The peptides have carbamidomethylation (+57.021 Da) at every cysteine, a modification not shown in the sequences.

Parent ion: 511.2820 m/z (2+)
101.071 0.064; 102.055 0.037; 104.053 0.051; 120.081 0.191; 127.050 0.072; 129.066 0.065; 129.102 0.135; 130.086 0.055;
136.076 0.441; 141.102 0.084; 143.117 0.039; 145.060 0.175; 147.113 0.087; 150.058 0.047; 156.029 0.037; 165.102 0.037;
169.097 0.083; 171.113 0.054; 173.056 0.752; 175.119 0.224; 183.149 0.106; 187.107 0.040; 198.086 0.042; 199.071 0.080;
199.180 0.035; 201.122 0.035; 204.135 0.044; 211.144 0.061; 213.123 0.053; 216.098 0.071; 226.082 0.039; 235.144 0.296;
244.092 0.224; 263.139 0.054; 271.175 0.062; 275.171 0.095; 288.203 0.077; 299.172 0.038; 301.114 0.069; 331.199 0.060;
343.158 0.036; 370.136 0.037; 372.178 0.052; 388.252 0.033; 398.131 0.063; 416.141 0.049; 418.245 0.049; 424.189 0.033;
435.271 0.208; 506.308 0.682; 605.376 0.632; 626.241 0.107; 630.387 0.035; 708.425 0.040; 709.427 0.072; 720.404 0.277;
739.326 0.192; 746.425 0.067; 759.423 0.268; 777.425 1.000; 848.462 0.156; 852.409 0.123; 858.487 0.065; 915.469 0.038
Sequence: YVEELLAGK
Reliability: high, 99%
Not ruled out: none
Precursor mass error: +0.3 ppm; Backbone bonds with an ion: 7 of 8; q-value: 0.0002
Fragment ions: 102.055 E immonium, 129.102 y1-H2O, 130.086 y1-NH3, 136.076 Y immonium, 147.113 y1, 187.107 y2-NH3, 204.135 y2, 235.144 a2, 263.139 b2, 275.171 y3, 388.252 y4, 630.387 y6, 759.423 y7, 858.487 y8

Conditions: Digestion: trypsin. Note that fragments of known charge are reported as if singly charged.